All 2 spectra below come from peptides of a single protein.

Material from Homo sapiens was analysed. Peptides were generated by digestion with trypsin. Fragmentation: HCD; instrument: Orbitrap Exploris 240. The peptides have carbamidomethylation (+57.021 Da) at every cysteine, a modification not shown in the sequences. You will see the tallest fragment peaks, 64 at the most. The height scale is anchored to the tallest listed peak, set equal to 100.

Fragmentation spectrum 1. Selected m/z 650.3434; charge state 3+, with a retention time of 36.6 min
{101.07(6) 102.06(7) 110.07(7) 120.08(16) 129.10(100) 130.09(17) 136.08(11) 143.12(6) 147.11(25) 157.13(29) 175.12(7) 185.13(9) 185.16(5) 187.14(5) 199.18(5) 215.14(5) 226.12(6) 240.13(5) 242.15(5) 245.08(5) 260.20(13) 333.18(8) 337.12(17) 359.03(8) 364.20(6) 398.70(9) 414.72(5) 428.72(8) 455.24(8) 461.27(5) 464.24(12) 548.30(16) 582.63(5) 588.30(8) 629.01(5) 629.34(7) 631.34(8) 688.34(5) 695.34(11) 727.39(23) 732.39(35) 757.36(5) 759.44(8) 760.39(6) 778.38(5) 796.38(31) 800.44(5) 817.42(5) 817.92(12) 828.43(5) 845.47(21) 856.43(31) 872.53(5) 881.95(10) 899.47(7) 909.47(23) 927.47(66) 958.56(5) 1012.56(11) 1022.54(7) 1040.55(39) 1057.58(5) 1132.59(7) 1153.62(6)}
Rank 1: VIRGWDEALLTM[Oxidation]SKGEK
Chance of being right: 0.99
Peak annotations: 147.11 [y1] | 333.18 [y3] | 461.27 [y4] | 548.30 [y5] | 695.34 [y6] | 796.38 [y7] | 398.70 [y7++] | 909.47 [y8] | 455.24 [y8++] | 727.39 [b6] | 364.20 [b6++] | 856.43 [b7] | 428.72 [b7++] | 927.47 [b8] | 464.24 [b8++] | 1040.55 [b9] | 1153.62 [b10] | 129.10 [y1-H2O] | 130.09 [y1-NH3] | 631.34 [y6-CH4SO] | 732.39 [y7-CH4SO] | 778.38 [y7-H2O] | 845.47 [y8-CH4SO] | 958.56 [y9-CH4SO] | 828.43 [b15-H2O++] | 185.16 [a2] | 899.47 [a8] | 1012.56 [a9] | 629.01 [precursor-CH4SO+++] | 157.13 [int AL-CO] | 185.13 [int AL] | 187.14 [int LT-CO] | 215.14 [int LT] | 245.08 [int DE] | 102.06 [E immonium] | 629.34 [precursor-CH4SO+++ isotope]

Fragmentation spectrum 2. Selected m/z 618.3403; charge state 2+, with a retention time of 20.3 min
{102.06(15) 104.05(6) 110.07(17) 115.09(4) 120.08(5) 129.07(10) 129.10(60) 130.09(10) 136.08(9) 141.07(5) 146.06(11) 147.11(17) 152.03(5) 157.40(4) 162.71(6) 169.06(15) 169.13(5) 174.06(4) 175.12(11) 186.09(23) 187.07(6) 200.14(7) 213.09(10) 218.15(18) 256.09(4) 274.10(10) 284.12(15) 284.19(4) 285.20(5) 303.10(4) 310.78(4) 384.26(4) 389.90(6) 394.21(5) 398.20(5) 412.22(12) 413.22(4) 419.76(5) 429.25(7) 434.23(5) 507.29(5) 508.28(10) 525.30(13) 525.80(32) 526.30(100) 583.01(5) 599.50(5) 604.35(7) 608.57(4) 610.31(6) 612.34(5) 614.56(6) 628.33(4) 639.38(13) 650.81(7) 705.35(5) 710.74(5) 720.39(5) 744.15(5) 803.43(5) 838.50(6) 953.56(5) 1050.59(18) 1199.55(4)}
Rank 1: GQPDAKIPPNAK
Chance of being right: 0.99
Peak annotations: 147.11 [y1] | 218.15 [y2] | 429.25 [y4] | 526.30 [y5] | 639.38 [y6] | 838.50 [y8] | 419.76 [y8++] | 1050.59 [y10] | 525.80 [y10++] | 186.09 [b2] | 129.10 [y1-H2O] | 130.09 [y1-NH3] | 200.14 [y2-H2O] | 412.22 [y4-NH3] | 169.06 [b2-NH3] | 187.07 [int DA] | 213.09 [int PD] | 284.12 [int PDA] | 525.30 [int PDAKI]

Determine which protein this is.
Peptidyl-prolyl cis-trans isomerase FKBP3 (FKBP3, Q00688).

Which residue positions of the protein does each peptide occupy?
VIRGWDEALLTMSKGEK (171-187), GQPDAKIPPNAK (202-213).

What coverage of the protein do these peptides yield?
29 of 224 residues (13%).